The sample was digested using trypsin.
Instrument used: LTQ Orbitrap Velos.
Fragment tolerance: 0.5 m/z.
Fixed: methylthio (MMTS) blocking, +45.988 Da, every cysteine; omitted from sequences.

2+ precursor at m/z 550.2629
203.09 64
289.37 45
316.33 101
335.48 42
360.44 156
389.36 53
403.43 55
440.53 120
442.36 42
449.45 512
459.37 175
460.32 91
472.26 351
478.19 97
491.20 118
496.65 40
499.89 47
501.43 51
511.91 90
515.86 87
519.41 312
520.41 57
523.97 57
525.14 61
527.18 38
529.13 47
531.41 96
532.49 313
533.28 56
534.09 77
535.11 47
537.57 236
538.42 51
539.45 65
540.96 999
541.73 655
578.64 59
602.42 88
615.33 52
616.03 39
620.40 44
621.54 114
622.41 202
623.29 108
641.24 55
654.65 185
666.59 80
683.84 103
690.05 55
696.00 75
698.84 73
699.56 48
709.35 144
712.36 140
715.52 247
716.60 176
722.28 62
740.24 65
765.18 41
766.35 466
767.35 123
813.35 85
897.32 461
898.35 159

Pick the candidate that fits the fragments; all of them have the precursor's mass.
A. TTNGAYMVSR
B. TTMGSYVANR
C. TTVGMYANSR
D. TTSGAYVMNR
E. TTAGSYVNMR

Candidate B, TTMGSYVANR.

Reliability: 99%
Matched peaks:
ion	m/z
b2	203.09
y2	289.37
b3-H2O	316.33
y3	360.44
y4-NH3	442.36
y8 2+	449.45
y4	459.37
b5	478.19
y9 2+	499.89
precursor-H2O 2+	540.96
y5	622.41
b6	641.24
y6	709.35
b7-H2O	722.28
b7	740.24
y7	766.35
y7 13C	767.35
y8	897.32
y8 13C	898.35